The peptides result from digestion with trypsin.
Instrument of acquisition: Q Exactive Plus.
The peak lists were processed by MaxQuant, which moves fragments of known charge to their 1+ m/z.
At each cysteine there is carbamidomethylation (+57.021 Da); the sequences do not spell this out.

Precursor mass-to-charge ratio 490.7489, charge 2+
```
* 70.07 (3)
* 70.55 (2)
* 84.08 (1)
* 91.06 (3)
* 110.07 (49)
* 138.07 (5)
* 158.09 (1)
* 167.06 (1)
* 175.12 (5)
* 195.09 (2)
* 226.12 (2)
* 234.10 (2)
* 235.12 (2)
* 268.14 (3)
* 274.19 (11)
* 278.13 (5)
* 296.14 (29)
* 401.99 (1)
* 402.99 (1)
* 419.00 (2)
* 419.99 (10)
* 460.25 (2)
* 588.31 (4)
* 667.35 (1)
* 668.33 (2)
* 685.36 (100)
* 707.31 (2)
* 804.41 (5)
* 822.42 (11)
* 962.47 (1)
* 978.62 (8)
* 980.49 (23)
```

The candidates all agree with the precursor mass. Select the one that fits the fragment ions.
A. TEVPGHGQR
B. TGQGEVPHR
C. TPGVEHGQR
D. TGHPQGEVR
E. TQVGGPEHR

D, namely TGHPQGEVR.

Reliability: 99%
Identified fragments: {"175.12": "y1", "274.19": "y2", "460.25": "y4", "588.31": "y5", "685.36": "y6", "822.42": "y7", "296.14": "b3", "707.31": "b7", "158.09": "y1-NH3", "667.35": "y6-H2O", "668.33": "y6-NH3", "804.41": "y7-H2O", "278.13": "b3-H2O", "268.14": "a3", "980.49": "precursor", "195.09": "internal GH", "226.12": "internal PQ", "235.12": "internal HP", "70.07": "immonium P", "110.07": "immonium H"}